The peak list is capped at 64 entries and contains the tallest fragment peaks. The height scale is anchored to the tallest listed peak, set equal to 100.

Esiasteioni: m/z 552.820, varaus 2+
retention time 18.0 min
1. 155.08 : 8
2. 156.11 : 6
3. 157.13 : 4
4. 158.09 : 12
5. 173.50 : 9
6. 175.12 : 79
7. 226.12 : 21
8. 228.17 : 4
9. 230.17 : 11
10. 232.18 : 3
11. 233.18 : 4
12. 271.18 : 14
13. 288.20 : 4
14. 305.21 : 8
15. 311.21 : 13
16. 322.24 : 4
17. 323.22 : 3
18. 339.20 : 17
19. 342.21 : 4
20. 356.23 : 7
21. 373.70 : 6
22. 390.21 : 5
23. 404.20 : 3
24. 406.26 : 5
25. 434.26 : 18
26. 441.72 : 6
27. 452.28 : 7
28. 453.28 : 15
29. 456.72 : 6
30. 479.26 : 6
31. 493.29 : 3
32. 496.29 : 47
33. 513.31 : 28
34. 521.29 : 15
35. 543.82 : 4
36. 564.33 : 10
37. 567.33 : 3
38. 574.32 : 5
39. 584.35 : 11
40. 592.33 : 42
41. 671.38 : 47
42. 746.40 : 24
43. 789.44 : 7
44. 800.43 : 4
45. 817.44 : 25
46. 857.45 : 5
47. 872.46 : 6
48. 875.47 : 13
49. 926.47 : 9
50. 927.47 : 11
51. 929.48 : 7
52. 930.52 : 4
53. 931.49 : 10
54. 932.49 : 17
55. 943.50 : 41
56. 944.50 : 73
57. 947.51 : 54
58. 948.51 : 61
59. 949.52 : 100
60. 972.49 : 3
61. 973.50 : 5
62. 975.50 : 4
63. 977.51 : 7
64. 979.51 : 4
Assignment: [+304.2071]-ESAPGALR (secure)
Modified residues: a TMTpro tag on the N-terminus
Elemental formula: C41[13C]7H82N12[15N]2O15
Calculated monoisotopic mass: 1103.6260 Da
Share of listed intensity explained: 45%
Bond coverage: 6 of 7
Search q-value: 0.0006
Protein's organism: Rattus norvegicus
Observed mass: 1103.625 Da
Explained peaks: y1 175.12 | y7 671.38 | y5-NH3 496.29 | b3 592.33 | y5 513.31 | b6 817.44 | b5 746.40 | internal-APG 226.12 | b1 434.26 | internal-PGAL 339.20 | b2 521.29 | y2-NH3 271.18 | y1-NH3 158.09 | y6 584.35 | a3 564.33 | intact tag 305.21 | a6 789.44 | b3-H2O 574.32 | a1 406.26 | y2 288.20 | y3-NH3 342.21 | precursor-H2O++ 543.82 | b7 930.52 | a2 493.29 | y6-NH3 567.33

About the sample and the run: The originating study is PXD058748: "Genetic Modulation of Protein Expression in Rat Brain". Sample organism: Rattus norvegicus. Peptides were generated by digestion with trypsin. MS2 spectra: HCD, acquired on Orbitrap Fusion.